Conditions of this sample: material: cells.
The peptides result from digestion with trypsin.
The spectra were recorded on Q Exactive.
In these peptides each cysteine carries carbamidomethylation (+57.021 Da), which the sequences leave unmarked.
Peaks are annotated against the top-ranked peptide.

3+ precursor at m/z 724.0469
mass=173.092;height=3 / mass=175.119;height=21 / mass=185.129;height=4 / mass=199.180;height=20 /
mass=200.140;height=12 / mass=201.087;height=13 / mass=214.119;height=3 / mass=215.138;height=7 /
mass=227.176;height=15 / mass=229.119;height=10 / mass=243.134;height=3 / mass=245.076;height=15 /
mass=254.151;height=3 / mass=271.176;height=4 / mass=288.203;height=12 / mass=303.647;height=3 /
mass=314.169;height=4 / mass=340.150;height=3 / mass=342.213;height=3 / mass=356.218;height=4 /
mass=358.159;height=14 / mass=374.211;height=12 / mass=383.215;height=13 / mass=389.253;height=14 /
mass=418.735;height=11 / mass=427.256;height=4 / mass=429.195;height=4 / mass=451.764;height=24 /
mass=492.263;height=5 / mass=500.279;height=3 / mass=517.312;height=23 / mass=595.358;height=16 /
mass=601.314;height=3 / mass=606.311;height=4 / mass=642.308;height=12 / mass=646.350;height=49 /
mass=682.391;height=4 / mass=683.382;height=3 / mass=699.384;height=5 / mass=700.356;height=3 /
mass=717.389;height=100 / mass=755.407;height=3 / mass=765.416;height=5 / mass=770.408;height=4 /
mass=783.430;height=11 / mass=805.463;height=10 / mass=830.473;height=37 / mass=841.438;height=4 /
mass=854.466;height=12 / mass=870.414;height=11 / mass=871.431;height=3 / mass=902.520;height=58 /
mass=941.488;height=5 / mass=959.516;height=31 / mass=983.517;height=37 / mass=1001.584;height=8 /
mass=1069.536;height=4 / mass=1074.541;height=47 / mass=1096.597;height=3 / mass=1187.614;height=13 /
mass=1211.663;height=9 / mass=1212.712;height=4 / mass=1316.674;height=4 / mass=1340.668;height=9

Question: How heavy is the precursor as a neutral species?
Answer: (m/z − 1.00728) × 3 = 2169.119 Da.

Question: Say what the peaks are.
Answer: 175.119 -> y1 | 288.203 -> y2 | 389.253 -> y3 | 517.312 -> y4 | 646.350 -> y5 | 717.389 -> y6 | 830.473 -> y7 | 959.516 -> y8 | 1074.541 -> y9 | 1187.614 -> y10 | 1316.674 -> y11 | 214.119 -> b3 | 342.213 -> b4 | 595.358 -> b7 | 682.391 -> b8 | 783.430 -> b9 | 854.466 -> b10 | 983.517 -> b11 | 492.263 -> b11++ | 1096.597 -> b12 | 606.311 -> b13++ | 1340.668 -> b14 | 271.176 -> y2-NH3 | 500.279 -> y4-NH3 | 699.384 -> y6-H2O | 700.356 -> y6-NH3 | 941.488 -> y8-H2O | 765.416 -> b9-H2O | 383.215 -> b9-H2O++ | 418.735 -> b10-H2O++ | 173.092 -> TA internal | 185.129 -> LA internal | 200.140 -> AK internal | 201.087 -> AE internal | 215.138 -> TI internal | 229.119 -> LD internal | 243.134 -> EL internal | 245.076 -> DE internal | 254.151 -> PGV internal | 314.169 -> AEL internal | 340.150 -> ELD-H2O internal | 358.159 -> ELD internal | 429.195 -> AELD internal

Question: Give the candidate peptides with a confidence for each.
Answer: AAAKPGVSTAELDELAEQTIR [near certain, 99%]
Looks chimeric with: IIEAVETDSPIVPPLSHVPR, 3+, precursor 723.73. Ions: 227.176 -> b2 | 356.218 -> b3 | 427.256 -> b4 | 805.463 -> y7 | 902.520 -> y8 | 1001.584 -> y9